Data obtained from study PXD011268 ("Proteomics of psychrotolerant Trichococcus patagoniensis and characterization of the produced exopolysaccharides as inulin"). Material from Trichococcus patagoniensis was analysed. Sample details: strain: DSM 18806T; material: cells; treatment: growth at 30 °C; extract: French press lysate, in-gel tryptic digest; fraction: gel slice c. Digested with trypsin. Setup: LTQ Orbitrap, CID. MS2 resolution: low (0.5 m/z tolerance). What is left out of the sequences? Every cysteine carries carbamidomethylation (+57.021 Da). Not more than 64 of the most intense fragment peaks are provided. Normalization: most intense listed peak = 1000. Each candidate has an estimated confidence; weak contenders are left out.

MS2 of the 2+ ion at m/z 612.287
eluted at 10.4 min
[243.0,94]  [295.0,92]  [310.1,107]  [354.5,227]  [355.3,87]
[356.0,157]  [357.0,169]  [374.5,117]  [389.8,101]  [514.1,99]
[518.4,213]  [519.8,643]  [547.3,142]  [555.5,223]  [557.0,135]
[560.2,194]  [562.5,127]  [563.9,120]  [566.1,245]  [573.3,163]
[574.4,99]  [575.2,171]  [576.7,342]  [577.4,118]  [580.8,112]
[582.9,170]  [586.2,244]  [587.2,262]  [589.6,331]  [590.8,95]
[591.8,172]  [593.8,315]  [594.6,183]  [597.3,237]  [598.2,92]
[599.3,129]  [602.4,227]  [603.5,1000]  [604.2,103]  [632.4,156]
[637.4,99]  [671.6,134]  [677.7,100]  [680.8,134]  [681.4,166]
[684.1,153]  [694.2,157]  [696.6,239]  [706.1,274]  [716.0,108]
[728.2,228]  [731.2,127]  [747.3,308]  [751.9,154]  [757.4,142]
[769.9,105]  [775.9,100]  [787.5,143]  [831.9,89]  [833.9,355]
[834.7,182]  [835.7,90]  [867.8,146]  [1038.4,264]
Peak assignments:
ion	m/z
b3+	243.0
y9++	519.8
b6-NH3+	575.2
parent-H2O++	603.5
y5+	632.4
y6+	747.3
y9+	1038.4
Top hit: NAGFSDEERAK (0.99)
Mods: none
Monoisotopic mass: 1222.5578 Da
Intensity explained: 22%
Backbone bonds with an ion: 4 of 10
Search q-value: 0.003
Source protein: Exodeoxyribonuclease-3 (C8U37_1055, A0A2T5IMR9)
Protein's organism: Trichococcus patagoniensis
Measured neutral mass: 1222.559 Da